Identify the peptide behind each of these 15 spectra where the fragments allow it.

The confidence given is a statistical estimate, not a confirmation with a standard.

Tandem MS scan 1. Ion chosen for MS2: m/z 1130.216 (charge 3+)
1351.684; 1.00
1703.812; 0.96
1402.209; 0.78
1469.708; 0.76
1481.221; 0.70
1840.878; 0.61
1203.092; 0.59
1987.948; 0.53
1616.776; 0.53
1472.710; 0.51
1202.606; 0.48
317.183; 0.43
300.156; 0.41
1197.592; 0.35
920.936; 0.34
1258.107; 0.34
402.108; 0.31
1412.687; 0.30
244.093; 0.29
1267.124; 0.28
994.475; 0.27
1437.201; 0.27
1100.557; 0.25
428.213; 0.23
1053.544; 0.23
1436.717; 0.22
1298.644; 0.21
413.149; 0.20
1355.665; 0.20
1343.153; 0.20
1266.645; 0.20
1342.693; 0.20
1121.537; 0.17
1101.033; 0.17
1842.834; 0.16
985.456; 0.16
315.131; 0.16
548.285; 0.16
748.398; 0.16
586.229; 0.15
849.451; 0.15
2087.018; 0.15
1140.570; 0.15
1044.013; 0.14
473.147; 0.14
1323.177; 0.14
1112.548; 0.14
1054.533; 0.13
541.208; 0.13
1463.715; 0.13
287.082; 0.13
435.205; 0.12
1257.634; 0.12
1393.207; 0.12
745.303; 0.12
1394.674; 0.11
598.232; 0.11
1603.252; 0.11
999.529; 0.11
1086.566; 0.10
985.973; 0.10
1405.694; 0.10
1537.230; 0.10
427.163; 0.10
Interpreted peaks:
435.205 → y3
473.147 → int SD[-18.0106]QC[+57.0215]
548.285 → y4
586.229 → b5
748.398 → y6
849.451 → y7
920.936 → y18^2
985.456 → b9
985.973 → y19-NH3^2
994.475 → y19^2
1044.013 → y20^2
1053.544 → y9
1100.557 → y21^2
1140.570 → y10
1197.592 → y11
1202.606 → y23^2
1257.634 → y24-H2O^2
1258.107 → y24-NH3^2
1266.645 → y24^2
1298.644 → y12
1323.177 → y25^2
1342.693 → y26-H2O^2
1343.153 → y26-NH3^2
1351.684 → y26^2
1355.665 → y13
1393.207 → y27-H2O^2
1394.674 → y14-H2O
1402.209 → y27^2
1412.687 → y14
1469.708 → y15
1537.230 → y29-H2O^2
1616.776 → y16
1703.812 → y17
1840.878 → y18
1987.948 → y19
2087.018 → y20
Best hit: LSD[-18.0106]QC[+57.0215]TGLQGFLVFHSFGGGTGSGFTSLLMER (weak); LS[-18.0106]DQC[+57.0215]TGLQGFLVFHSFGGGTGSGFTSLLMER (very weak)
The peaks do not settle the modification site.
Measured neutral mass: 3387.626 Da

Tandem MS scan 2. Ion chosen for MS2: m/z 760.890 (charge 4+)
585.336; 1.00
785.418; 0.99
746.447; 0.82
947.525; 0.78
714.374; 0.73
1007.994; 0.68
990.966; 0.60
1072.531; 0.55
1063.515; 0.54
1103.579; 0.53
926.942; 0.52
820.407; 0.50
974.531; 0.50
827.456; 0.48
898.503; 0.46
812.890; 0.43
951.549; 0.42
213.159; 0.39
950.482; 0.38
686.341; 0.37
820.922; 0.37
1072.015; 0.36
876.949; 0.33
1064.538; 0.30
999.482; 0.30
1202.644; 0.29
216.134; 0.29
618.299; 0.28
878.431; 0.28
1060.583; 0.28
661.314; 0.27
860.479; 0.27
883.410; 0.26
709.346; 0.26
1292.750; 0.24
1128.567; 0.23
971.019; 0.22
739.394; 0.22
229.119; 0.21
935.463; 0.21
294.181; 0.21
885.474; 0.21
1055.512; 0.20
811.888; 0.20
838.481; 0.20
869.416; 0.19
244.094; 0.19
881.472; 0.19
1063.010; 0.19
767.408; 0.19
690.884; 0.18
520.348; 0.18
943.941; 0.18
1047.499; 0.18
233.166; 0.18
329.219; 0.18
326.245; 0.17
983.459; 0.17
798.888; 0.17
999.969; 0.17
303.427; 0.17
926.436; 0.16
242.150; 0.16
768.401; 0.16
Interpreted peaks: none made
Best hit: unidentified
Measured neutral mass: 3039.531 Da

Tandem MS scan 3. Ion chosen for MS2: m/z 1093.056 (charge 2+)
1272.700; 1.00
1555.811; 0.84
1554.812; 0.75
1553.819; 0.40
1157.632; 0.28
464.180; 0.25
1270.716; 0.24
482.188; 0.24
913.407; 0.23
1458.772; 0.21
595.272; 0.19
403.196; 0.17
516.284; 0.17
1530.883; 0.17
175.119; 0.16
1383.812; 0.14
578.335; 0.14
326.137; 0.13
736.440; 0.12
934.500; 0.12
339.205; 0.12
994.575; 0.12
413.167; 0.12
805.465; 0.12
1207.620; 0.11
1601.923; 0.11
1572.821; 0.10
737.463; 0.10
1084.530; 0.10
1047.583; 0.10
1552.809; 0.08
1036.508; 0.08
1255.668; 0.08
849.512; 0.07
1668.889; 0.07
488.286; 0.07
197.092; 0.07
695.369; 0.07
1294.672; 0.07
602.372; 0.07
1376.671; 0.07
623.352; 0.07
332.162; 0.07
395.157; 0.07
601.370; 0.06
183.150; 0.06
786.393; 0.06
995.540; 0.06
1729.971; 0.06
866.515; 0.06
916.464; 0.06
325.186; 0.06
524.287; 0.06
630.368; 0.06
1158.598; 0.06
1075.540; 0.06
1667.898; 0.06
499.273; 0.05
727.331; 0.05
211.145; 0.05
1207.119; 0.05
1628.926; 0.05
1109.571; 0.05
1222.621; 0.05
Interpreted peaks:
197.092 → b2
326.137 → b3
339.205 → int PQL
395.157 → b4-H2O
413.167 → b4
482.188 → b5-H2O
524.287 → y9^2
578.335 → y5
595.272 → b6-H2O
695.369 → int PQLENI
727.331 → b7
805.465 → y7
913.407 → b8
934.500 → y8
1047.583 → y9
1084.530 → precursor-NH3^2
1157.632 → y10-H2O
1158.598 → y10-NH3
1255.668 → y11-NH3
1272.700 → y11
1458.772 → y12
1554.812 → y13-H2O
1555.811 → y13-NH3
1572.821 → y13
1667.898 → y14-H2O
1668.889 → y14-NH3
Best hit: VN[-17.0265]ESSLNWPQLENIGNFIK (moderate)
Measured neutral mass: 2184.097 Da

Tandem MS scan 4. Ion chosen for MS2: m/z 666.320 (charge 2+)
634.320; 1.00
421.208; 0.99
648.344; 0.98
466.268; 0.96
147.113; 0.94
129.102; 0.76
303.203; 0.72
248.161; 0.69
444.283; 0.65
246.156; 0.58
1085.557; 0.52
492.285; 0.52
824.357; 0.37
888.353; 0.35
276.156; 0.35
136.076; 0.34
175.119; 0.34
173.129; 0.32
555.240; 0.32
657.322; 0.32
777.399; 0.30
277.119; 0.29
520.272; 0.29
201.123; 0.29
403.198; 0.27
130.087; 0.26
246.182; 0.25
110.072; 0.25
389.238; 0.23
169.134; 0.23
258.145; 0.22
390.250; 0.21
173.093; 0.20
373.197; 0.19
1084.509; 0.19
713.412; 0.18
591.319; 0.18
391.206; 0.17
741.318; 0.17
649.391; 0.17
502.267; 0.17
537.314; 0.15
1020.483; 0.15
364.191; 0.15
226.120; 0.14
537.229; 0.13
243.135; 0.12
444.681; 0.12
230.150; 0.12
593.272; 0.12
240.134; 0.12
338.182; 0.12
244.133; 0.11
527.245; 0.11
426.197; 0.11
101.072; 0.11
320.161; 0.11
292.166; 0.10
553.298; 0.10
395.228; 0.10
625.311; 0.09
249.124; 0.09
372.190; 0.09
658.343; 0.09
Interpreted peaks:
129.102 → y1-H2O
130.087 → y1-NH3
147.113 → y1
173.093 → a2
230.150 → y2-H2O
248.161 → y2
426.197 → b4
444.283 → y4
444.681 → b7^2
527.245 → a5
537.229 → b5-H2O
555.240 → b5
591.319 → y5
593.272 → b10^2
634.320 → precursor-CH4SO^2
657.322 → precursor-H2O^2
741.318 → b6
777.399 → y6
824.357 → b7-CH4SO
888.353 → b7
1020.483 → b9-CH4SO
Best hit: AED[-18.0106]KEWM[+15.9949]PVTK (weak); AE[-18.0106]DKEWM[+15.9949]PVTK (very weak); AEDKE[-18.0106]WM[+15.9949]PVTK (very weak)
The peaks do not settle the modification site.
Measured neutral mass: 1330.625 Da

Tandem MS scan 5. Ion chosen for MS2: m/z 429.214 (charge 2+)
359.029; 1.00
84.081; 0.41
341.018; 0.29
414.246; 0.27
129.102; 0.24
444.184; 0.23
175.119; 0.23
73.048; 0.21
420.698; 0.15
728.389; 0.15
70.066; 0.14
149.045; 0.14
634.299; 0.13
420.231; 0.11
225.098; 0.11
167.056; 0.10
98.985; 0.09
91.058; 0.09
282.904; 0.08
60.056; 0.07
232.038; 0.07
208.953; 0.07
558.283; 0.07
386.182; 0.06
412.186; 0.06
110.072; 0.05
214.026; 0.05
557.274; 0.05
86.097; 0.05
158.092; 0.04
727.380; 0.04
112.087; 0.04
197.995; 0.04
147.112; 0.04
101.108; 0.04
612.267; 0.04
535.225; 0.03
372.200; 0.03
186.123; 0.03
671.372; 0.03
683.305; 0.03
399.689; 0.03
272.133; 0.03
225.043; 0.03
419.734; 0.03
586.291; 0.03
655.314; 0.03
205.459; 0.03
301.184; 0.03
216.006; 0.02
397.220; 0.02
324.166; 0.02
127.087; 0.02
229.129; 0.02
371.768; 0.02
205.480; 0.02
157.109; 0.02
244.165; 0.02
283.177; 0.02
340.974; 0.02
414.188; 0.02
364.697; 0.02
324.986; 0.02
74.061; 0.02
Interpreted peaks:
70.066 → P immonium
112.087 → R-NH3 immonium
157.109 → y1-H2O
158.092 → y1-NH3
175.119 → y1
229.129 → y2-NH3
272.133 → b2
397.220 → y4-NH3
414.246 → y4
420.698 → precursor-NH3^2
444.184 → b3
586.291 → y5
612.267 → b5
655.314 → a6
683.305 → b6
Best hit: RDD[+57.0215]PAAR (weak)
Measured neutral mass: 856.413 Da

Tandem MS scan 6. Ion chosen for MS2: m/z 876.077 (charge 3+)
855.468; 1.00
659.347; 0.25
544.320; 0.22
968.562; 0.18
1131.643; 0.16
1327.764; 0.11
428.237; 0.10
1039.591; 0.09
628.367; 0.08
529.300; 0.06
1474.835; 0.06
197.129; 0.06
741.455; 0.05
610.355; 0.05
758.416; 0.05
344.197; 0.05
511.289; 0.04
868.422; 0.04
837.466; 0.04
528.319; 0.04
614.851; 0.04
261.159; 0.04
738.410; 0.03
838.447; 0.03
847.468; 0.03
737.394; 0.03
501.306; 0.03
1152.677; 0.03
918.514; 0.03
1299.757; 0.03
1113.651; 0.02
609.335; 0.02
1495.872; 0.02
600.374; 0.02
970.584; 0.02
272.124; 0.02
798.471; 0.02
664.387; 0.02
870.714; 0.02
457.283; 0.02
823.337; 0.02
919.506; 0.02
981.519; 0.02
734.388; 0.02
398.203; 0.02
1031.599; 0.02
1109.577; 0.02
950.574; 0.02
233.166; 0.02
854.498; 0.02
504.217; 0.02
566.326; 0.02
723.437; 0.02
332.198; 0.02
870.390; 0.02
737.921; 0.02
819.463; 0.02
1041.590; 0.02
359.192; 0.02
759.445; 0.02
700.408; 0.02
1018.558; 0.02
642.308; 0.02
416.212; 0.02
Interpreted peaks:
272.124 → b3
609.335 → y5
737.394 → y6
870.390 → precursor-NH3^3
981.519 → y8
1109.577 → y9
Best hit: GVDLDQLLDMSYEQLMQLYSAR + a potassium ion in place of a proton (+37.956 Da) (site open) (weak)
Measured neutral mass: 2625.209 Da

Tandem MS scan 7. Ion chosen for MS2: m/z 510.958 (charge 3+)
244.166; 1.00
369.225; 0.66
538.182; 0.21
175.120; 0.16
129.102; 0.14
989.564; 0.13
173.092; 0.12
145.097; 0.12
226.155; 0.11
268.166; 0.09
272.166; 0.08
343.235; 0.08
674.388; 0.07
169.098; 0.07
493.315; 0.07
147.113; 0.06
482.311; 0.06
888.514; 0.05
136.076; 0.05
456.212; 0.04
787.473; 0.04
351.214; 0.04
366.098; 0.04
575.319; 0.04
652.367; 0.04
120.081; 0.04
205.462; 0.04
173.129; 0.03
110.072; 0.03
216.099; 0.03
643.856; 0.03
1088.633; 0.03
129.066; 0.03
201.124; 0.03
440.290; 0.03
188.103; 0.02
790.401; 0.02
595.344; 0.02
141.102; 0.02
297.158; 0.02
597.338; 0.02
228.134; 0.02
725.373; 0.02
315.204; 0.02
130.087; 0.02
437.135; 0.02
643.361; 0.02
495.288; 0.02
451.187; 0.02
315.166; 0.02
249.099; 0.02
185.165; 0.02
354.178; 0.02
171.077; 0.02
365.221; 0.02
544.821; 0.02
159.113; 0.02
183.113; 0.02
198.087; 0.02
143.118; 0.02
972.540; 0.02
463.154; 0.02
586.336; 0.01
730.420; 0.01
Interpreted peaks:
129.066 → b2
129.102 → y1-H2O
130.087 → y1-NH3
147.113 → y1
228.134 → b3
315.204 → y2-NH3
495.288 → y8^2
544.821 → y9^2
575.319 → y4
586.336 → y10-H2O^2
595.344 → y10^2
643.361 → y11-H2O^2
643.856 → y11-NH3^2
652.367 → y11^2
674.388 → y5
730.420 → y13^2
787.473 → y6
888.514 → y7
972.540 → y8-NH3
989.564 → y8
1088.633 → y9
Best hit: AGVNTVTTLVENK[+57.0215]K (weak); AGVNTVTTLVE[+57.0215]NKK (very weak)
The peaks do not settle the modification site.
Measured neutral mass: 1529.852 Da

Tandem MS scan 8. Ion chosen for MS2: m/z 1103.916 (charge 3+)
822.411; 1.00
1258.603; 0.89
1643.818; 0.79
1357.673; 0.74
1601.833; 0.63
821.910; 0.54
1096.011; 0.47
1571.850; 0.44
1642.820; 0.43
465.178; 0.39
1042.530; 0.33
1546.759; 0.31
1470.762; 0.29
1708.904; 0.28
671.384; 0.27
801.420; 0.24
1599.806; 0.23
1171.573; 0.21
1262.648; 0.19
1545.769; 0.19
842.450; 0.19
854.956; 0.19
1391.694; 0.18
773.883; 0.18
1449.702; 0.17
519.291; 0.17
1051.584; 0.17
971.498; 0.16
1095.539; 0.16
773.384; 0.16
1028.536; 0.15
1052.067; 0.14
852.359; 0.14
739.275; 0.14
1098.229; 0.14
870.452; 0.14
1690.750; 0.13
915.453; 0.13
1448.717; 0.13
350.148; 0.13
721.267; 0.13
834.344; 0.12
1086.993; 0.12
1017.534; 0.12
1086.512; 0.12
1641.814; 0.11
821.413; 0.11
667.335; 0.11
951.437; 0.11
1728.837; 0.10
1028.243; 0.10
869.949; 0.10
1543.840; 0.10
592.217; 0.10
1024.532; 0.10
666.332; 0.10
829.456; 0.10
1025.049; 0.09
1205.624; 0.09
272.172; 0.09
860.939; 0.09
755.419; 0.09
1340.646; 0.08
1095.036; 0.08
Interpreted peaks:
801.420 → y15^2
854.956 → b15^2
860.939 → y16-H2O^2
869.949 → y16^2
870.452 → y16^2+i
1098.229 → precursor-NH3^3
1205.624 → y11
1262.648 → y12
1391.694 → y13
1543.840 → a14
1571.850 → b14
1601.833 → y15
1708.904 → b15
Best hit: LN[+0.9840]SVQSSERPLFLVHPIEGSTTVFHSLASR (weak)
Measured neutral mass: 3308.726 Da

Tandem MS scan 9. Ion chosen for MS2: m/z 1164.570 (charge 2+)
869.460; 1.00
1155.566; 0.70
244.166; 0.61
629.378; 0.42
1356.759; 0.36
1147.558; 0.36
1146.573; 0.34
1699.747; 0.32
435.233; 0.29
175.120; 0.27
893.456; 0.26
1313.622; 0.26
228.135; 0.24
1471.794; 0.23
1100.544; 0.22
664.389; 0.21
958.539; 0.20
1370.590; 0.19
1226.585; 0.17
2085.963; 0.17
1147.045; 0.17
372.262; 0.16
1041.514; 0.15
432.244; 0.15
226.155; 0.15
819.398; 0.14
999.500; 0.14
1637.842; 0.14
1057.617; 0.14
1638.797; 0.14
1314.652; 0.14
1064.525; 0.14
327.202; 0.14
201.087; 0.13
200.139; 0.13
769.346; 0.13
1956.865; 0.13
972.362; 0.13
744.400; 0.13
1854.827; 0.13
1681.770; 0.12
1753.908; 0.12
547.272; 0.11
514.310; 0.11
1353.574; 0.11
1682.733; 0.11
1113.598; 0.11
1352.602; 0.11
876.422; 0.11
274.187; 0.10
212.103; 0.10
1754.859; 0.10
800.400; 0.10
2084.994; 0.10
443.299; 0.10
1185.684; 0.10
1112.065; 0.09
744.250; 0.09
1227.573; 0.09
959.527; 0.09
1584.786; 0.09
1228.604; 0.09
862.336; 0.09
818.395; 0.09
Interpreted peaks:
200.139 → int AK
201.087 → b2
226.155 → y2-H2O
244.166 → y2
372.262 → y3
443.299 → y4
629.378 → y5
744.250 → b7
744.400 → y6
958.539 → y8
972.362 → b9
1064.525 → y19^2
1155.566 → precursor-H2O^2
1353.574 → b13-NH3
1356.759 → y12
1370.590 → b13
1471.794 → y13
1682.733 → b16-NH3
1699.747 → b16
1753.908 → y16-NH3
1956.865 → b18
Best hit: EAMED[-18.0106]GEIDGNKVTLDWAKPK (weak); EAME[-18.0106]DGEIDGNKVTLDWAKPK (very weak); EAMEDGE[-18.0106]IDGNKVTLDWAKPK (very weak)
The peaks do not settle the modification site.
Measured neutral mass: 2327.125 Da

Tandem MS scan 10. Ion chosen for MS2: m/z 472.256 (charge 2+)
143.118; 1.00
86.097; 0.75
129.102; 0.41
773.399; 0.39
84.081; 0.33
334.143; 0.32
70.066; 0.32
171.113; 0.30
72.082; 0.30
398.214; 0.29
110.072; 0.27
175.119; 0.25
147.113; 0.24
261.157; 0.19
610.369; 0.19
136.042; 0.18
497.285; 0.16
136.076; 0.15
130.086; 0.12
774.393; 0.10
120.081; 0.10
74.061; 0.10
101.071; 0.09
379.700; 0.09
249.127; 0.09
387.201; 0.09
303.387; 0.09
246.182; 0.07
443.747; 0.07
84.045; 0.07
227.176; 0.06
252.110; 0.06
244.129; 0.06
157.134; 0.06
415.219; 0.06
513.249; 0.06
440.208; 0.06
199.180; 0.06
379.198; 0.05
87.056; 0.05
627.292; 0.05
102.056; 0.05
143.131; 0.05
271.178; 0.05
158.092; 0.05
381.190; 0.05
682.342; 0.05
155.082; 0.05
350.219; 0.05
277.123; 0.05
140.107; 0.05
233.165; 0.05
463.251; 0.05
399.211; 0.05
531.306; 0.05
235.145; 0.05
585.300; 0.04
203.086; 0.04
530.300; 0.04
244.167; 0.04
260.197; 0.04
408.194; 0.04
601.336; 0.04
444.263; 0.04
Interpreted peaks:
72.082 → V immonium
84.081 → K-NH3 immonium
86.097 → L/I immonium
87.056 → N immonium
110.072 → H immonium
129.102 → y1-H2O
130.086 → y1-NH3
143.118 → a2
147.113 → y1
171.113 → b2
244.129 → y2-NH3
249.127 → int LM[+31.9898]-CO
252.110 → int HN
261.157 → y2
277.123 → int LM[+31.9898]
334.143 → b3
350.219 → int LVH
381.190 → y3-NH3
387.201 → y6^2
398.214 → y3
443.747 → y7^2
463.251 → precursor-H2O^2
497.285 → y4
513.249 → int M[+31.9898]LVH
610.369 → y5
773.399 → y6
Best hit: GLM[+31.9898]LVHNK (strong)
Modifications: dioxidation on M3
Formula: C40H70N12O12S
Calculated mass: 942.4957 Da
Bonds covered: 7 of 7
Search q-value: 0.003
Measured neutral mass: 942.497 Da
Residues whose order the peaks leave open: none

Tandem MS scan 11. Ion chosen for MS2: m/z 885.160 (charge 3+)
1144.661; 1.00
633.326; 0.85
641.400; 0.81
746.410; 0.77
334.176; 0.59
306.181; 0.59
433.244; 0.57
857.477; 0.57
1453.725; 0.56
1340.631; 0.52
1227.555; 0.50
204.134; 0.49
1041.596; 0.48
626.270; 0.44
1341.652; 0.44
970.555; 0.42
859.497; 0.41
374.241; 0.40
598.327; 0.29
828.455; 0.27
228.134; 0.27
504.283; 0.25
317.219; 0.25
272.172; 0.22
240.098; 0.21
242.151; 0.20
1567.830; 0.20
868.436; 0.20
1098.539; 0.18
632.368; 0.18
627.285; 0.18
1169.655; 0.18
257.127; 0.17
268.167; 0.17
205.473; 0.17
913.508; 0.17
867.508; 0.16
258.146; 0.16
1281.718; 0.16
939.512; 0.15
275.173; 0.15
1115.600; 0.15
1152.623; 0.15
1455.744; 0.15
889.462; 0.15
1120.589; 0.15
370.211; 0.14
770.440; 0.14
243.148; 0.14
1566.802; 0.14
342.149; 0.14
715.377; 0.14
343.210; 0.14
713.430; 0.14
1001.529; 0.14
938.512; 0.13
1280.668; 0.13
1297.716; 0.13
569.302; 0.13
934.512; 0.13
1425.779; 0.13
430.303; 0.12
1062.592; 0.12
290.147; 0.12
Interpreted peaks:
228.134 → int VQ
242.151 → int IQ
257.127 → int QQ
258.146 → y2-NH3
268.167 → int PAV
275.173 → y2
306.181 → a2
334.176 → b2
370.211 → int IQQ
374.241 → y3
433.244 → b3
504.283 → b4
633.326 → b5
641.400 → y6
746.410 → b6
770.440 → y7
828.455 → y22^3
857.477 → y8
859.497 → b7
970.555 → y9
1041.596 → y10
1115.600 → b9
1152.623 → y11-NH3
1169.655 → y11
1297.716 → y12
1425.779 → y13
Best hit: [+57.0215]-IYVAELIQQLQQQALSEPAVVQK (moderate)
Measured neutral mass: 2652.458 Da

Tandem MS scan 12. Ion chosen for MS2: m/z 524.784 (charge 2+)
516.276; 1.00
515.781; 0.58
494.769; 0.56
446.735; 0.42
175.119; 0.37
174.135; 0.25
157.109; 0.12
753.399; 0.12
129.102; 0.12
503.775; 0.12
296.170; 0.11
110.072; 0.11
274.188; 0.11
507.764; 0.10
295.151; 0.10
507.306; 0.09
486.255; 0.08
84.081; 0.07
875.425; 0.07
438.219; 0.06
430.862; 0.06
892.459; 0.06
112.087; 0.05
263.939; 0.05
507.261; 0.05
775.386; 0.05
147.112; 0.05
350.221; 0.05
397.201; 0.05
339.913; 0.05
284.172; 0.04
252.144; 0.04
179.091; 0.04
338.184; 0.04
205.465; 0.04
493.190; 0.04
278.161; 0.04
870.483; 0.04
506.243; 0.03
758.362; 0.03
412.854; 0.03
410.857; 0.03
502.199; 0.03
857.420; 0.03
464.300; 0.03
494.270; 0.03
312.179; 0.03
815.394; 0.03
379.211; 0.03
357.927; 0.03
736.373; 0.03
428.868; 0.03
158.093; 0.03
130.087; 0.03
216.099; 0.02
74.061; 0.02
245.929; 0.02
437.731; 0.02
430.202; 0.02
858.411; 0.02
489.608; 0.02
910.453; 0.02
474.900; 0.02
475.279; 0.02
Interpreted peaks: none made
Best hit: none found
Measured neutral mass: 1047.553 Da

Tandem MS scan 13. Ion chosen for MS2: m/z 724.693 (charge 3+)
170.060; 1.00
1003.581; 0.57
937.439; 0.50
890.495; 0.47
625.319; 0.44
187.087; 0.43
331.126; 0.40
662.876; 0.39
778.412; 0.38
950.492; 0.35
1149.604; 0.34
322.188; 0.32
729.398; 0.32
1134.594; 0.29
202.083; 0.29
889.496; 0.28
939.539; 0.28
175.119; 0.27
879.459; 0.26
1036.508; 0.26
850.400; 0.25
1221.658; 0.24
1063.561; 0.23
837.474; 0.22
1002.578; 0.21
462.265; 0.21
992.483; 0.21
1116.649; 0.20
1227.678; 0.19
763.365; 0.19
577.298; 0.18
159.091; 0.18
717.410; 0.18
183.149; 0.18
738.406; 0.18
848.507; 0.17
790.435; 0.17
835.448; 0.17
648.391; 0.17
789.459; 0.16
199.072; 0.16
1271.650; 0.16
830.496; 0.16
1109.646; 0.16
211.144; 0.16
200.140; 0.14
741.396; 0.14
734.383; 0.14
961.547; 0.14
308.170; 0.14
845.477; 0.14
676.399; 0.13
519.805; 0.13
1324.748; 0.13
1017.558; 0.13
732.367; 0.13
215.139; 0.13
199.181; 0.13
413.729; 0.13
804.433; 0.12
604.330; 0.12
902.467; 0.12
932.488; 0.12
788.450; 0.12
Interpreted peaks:
159.091 → W immonium
175.119 → y1
462.265 → y4
577.298 → y5
763.365 → y6
850.400 → y7
937.439 → y8
1036.508 → y9
1149.604 → y10
Best hit: FSPN[+0.9840]TSQFLLVSSWDTSVR (weak); FSPNTSQ[+0.9840]FLLVSSWDTSVR (very weak); FSPNTSQFLLVSSWDTSVR at M+1 (very weak)
Measured neutral mass: 2171.057 Da

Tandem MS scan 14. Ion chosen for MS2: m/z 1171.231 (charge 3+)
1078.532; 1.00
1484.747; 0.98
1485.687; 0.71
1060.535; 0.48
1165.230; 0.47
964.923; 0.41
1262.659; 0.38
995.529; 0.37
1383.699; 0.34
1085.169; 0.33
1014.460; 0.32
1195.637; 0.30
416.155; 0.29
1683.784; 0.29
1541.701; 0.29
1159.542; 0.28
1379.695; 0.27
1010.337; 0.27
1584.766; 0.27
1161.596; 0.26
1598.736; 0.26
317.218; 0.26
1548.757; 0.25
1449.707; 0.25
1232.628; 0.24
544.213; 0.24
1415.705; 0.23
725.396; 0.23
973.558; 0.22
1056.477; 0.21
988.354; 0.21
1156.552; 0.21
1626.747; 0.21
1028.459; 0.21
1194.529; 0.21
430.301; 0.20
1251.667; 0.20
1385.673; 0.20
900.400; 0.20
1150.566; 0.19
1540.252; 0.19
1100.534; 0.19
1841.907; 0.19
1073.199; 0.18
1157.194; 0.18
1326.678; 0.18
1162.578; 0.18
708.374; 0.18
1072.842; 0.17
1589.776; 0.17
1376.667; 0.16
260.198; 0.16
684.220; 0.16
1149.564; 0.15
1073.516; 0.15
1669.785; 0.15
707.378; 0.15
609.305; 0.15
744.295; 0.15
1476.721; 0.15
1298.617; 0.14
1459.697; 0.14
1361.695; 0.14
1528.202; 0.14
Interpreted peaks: none made
Best hit: no confident match
Measured neutral mass: 3510.671 Da

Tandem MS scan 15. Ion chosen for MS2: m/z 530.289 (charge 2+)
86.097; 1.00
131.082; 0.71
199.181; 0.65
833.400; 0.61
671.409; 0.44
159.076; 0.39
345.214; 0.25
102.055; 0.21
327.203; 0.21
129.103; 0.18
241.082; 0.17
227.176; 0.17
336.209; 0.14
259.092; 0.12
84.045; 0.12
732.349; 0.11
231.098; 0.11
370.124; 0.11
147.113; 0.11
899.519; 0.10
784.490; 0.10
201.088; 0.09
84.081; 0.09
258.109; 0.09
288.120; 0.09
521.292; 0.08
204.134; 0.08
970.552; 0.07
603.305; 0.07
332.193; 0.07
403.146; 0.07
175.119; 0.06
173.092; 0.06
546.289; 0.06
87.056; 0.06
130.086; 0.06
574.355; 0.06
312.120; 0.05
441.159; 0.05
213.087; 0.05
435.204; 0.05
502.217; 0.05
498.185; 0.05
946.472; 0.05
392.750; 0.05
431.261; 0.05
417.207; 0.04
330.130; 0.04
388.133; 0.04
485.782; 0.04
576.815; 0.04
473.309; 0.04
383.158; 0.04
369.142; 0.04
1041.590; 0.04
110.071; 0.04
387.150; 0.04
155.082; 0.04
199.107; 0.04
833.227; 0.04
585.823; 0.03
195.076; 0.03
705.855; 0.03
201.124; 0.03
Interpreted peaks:
84.045 → Q-NH3 immonium
84.081 → K-NH3 immonium
86.097 → L/I immonium
129.103 → y1-H2O
130.086 → y1-NH3
147.113 → y1
199.181 → a2
204.134 → y2
227.176 → b2
332.193 → y3
403.146 → int TE[+57.0215]D
417.207 → y7^2
431.261 → y4
502.217 → int TE[+57.0215]DV
546.289 → y5
732.349 → y6
833.400 → y7
Best hit: LITE[+57.0215]DVQGK (weak); LITED[+57.0215]VQGK (very weak)
The peaks do not settle the modification site.
Measured neutral mass: 1058.563 Da

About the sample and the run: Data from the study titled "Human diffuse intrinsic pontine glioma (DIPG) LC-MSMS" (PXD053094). Material from Homo sapiens was analysed. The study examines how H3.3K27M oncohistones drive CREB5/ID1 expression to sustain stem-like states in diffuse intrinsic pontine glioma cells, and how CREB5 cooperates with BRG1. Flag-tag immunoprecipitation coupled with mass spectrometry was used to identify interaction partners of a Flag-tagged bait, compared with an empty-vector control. Sample details: material: anti-Flag immunoprecipitate from whole-cell lysate; extract: Flag affinity pull-down, SDS-PAGE gel bands. Enzyme: trypsin. Acquisition: HCD on Q Exactive HF.